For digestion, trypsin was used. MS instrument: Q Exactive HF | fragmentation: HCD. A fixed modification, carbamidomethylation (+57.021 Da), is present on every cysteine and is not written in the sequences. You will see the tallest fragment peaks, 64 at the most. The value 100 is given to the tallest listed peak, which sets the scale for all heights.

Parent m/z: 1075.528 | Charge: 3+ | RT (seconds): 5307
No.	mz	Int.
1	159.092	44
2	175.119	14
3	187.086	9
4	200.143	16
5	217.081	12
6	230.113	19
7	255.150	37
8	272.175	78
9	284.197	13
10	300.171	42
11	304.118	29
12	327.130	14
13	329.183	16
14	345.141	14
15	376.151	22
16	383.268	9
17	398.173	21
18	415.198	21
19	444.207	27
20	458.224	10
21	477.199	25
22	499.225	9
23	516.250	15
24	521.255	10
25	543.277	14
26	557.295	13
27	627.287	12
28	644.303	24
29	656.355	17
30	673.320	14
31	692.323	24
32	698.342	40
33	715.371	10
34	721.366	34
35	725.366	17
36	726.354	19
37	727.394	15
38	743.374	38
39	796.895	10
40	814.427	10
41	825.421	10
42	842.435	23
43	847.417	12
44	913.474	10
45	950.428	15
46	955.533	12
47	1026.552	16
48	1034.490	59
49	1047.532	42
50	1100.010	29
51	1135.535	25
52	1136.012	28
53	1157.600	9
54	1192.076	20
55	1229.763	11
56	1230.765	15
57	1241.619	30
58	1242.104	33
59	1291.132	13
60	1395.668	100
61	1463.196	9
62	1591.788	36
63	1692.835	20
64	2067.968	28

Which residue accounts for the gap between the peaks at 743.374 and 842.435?
The gap amounts to 99.061; the matching residue is valine (V) at residue mass 99.068.

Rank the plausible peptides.
WLDTQVVLAMPYDTPVPGYKNDTVNTMR - 99%

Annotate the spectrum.
ion	m/z
y12	1395.668
a2	272.175
y18++	1034.490
imm(W)	159.092
b2	300.171
y12++	698.342
b6	743.374
y14	1591.788
y6	721.366
y19++	1100.010
y18	2067.968
int(DTQV)	444.207
y20++	1135.535
int(PYDT)	477.199
b5	644.303
b7	842.435
int(PYD)	376.151
b3	415.198
y15	1692.835
y21++	1192.076
b6-NH3	726.354
int(TQ)	230.113
b6-H2O	725.366
int(TQV)	329.183
b9	1026.552
y8	950.428
b4	516.250
int(DTQ-H2O)	327.130
int(DTQ)	345.141
int(PYDTPV)	673.320
y1	175.119
y23++	1291.132
int(VLA)	284.197
b8	955.533
b5-NH3	627.287
int(DT)	217.081
y4	521.255
b7-NH3	825.421
int(LDTQ)	458.224
y26++	1463.196
b10	1157.600
int(VVLA)	383.268